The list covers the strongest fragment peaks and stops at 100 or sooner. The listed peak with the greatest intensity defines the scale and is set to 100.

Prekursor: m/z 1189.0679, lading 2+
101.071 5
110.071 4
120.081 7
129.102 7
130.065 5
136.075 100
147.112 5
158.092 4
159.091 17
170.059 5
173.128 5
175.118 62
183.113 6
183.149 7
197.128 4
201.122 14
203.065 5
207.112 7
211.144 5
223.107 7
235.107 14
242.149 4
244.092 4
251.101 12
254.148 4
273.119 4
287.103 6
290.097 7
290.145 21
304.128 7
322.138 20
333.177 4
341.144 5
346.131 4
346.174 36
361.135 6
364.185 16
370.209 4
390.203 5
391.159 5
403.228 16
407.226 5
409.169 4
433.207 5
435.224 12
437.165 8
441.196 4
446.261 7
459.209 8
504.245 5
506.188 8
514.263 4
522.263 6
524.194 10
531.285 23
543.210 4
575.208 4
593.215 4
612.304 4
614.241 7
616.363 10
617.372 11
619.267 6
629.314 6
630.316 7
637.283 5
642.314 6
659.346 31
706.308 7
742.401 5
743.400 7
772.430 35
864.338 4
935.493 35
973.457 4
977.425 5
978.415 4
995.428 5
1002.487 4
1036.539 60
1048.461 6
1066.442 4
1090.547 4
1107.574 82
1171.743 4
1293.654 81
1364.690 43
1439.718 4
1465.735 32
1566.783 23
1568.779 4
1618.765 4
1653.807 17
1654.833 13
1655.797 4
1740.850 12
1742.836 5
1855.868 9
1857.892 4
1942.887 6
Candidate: LSYASDSSTTAWATYLQQIDR
Conf.: very strong
Modifications: none
Chemical formula: C104H157N27O37
Theoretical neutral mass: 2376.1234 Da
Precursor error: -0.9 ppm
Explained intensity: 77%
Cleavages seen: 19 of 20
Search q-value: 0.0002
Order taken from the database: L1-S2
Marked peaks: 101.071 -> immonium Q, 136.075 -> immonium Y, 158.092 -> y1-NH3, 159.091 -> immonium W, 173.128 -> a2, 175.118 -> y1, 183.113 -> b2-H2O, 201.122 -> b2, 203.065 -> int(SD), 207.112 -> int(YA-CO), 223.107 -> int(SY-CO), 235.107 -> int(YA), 242.149 -> int(LQ), 251.101 -> int(SY), 273.119 -> y2-NH3, 290.097 -> int(SDS), 290.145 -> y2, 304.128 -> int(SYA-H2O), 322.138 -> int(SYA), 346.174 -> b3-H2O, 361.135 -> int(ASDS), 364.185 -> b3, 370.209 -> int(LQQ), 403.228 -> y3, 407.226 -> a4, 409.169 -> int(SYAS), 435.224 -> b4, 437.165 -> int(YASD), 504.245 -> b5-H2O, 514.263 -> y4-NH3, 531.285 -> y4, 619.267 -> b6-H2O, 637.283 -> b6, 642.314 -> y5-NH3, 659.346 -> y5, 706.308 -> b7-H2O, 772.430 -> y6, 935.493 -> y7, 995.428 -> b10-H2O, 1036.539 -> y8, 1090.547 -> y9-NH3, 1107.574 -> y9, 1293.654 -> y10, 1364.690 -> y11, 1465.735 -> y12, 1566.783 -> y13, 1653.807 -> y14, 1740.850 -> y15, 1855.868 -> y16

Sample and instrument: Enzyme used for proteolysis: trypsin. Measured on Q Exactive HF (HCD).